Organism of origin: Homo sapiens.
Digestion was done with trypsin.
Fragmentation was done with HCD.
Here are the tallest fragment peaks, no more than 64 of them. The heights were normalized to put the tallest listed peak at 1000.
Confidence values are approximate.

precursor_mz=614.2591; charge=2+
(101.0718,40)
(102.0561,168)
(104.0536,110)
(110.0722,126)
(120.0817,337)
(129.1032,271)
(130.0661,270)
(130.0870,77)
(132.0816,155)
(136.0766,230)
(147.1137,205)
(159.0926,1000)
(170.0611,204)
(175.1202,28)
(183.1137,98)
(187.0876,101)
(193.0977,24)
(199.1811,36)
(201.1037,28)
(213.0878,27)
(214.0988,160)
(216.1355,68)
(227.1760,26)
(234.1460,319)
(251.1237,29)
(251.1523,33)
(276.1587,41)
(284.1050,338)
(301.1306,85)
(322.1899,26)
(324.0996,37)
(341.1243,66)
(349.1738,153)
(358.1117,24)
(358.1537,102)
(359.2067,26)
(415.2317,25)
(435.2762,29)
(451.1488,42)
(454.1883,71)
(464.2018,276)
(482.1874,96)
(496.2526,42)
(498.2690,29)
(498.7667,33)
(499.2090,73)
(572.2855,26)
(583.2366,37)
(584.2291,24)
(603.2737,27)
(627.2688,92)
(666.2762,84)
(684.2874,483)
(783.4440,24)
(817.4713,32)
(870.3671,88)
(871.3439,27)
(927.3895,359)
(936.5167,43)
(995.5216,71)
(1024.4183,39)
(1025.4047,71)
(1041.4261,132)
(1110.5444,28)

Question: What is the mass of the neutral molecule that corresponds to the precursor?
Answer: The expression (m/z − 1.00728) × 2 evaluates to 1226.504 Da.

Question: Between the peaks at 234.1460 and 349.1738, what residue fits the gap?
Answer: Measured gap 115.0278 versus residue mass 115.0269: a match to aspartate (D).

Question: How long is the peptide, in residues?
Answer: Length: 10 residues.

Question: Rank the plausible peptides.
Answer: {"WNGWGYN[Deamidated]DSK": "99%"}

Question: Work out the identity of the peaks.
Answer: 147.1137 = y1; 234.1460 = y2; 349.1738 = y3; 464.2018 = y4; 627.2688 = y5; 684.2874 = y6; 870.3671 = y7; 927.3895 = y8; 1041.4261 = y9; 301.1306 = b2; 358.1537 = b3; 129.1032 = y1-H2O; 130.0870 = y1-NH3; 216.1355 = y2-H2O; 666.2762 = y6-H2O; 284.1050 = b2-NH3; 341.1243 = b3-NH3; 584.2291 = b5-NH3; 451.1488 = int GYN[Deamidated]D; 136.0766 = Imm-Y; 159.0926 = Imm-W